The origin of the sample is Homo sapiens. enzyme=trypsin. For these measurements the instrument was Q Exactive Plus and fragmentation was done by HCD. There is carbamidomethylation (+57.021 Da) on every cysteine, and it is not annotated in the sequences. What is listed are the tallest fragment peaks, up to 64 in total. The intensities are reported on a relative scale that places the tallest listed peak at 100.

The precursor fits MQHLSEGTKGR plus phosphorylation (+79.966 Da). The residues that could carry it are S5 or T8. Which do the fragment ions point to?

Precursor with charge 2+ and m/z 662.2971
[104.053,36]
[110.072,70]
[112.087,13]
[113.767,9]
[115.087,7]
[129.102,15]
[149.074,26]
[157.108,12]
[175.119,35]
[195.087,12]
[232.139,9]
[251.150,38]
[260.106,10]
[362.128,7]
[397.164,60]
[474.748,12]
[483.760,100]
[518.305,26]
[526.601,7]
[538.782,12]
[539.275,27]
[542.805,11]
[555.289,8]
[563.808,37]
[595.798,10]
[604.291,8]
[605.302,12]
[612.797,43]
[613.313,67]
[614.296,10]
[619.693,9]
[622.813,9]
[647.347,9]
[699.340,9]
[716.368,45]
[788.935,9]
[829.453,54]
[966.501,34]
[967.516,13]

ion(s): y5 at 518.305 and y6 at 647.347 | fits: S5 | does not fit: T8. The modification lies on S5, hence MQHLS(+79.97)EGTKGR.

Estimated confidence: confident, 99%
Fragment annotation:
  104.05 M immonium
  110.07 H immonium
  112.09 R-NH3 immonium
  157.11 y1-H2O
  175.12 y1
  232.14 y2
  251.15 internal HL
  260.11 b2
  397.16 b3
  483.76 y9-H3PO4++
  518.31 y5
  613.31 precursor-H3PO4++
  647.35 y6
  716.37 y7-H3PO4
  829.45 y8-H3PO4